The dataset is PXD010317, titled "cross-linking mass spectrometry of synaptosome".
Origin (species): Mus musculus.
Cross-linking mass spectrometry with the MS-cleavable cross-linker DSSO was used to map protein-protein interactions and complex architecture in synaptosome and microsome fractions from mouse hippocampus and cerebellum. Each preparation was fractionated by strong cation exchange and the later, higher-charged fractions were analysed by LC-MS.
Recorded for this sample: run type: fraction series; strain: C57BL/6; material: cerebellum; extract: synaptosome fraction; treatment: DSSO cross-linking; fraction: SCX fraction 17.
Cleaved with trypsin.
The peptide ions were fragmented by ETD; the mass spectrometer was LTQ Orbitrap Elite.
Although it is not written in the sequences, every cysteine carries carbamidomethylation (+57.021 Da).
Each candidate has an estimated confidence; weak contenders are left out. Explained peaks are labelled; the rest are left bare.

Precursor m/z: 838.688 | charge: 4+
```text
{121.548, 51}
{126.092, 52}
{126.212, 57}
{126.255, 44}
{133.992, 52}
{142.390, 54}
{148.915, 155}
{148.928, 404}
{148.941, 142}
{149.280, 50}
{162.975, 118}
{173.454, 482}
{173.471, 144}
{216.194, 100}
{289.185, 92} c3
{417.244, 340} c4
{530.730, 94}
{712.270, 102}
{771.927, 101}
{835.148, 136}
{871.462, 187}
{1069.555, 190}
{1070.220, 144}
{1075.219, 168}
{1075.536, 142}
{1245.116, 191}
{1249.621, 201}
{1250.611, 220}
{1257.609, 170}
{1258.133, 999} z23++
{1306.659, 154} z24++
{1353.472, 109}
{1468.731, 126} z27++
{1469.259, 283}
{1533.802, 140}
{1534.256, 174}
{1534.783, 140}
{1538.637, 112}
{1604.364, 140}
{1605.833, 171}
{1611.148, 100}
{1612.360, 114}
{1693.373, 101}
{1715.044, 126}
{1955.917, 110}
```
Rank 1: GTLQVPKPFSGPVRLHSSNPNLSTLDFGEEK - 60%